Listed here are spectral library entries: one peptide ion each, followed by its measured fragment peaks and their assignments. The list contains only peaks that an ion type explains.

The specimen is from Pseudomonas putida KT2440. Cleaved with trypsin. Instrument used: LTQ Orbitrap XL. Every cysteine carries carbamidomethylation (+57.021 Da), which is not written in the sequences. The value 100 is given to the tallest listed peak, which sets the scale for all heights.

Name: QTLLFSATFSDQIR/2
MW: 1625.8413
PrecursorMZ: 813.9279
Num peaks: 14
120.080 45 Imm-F
175.118 20 y(1)
199.179 20 LL-CO internal
212.102 26 b(2)-H2O
227.174 18 LL internal
230.113 31 b(2)
325.186 19 b(3)-H2O
343.195 18 b(3)
804.921 31 precursor-H2O²⁺
866.425 32 y(7)
937.475 27 y(8)
1024.505 95 y(9)
1171.571 100 y(10)
1284.663 29 y(11)
Probability correct: 99%

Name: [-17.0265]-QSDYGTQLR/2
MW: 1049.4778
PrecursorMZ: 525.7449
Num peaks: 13
84.045 3 a(1)
86.097 35 Imm-L/I
88.039 8 Imm-D
101.071 1 Imm-Q
136.075 100 Imm-Y
175.119 14 y(1)
288.202 6 y(2)
360.192 1 y(6)-H2O²⁺
416.262 8 y(3)
517.309 8 y(4)
556.319 13 y(5)-H2O
574.329 49 y(5)
737.386 3 y(6)
Probability correct: 99%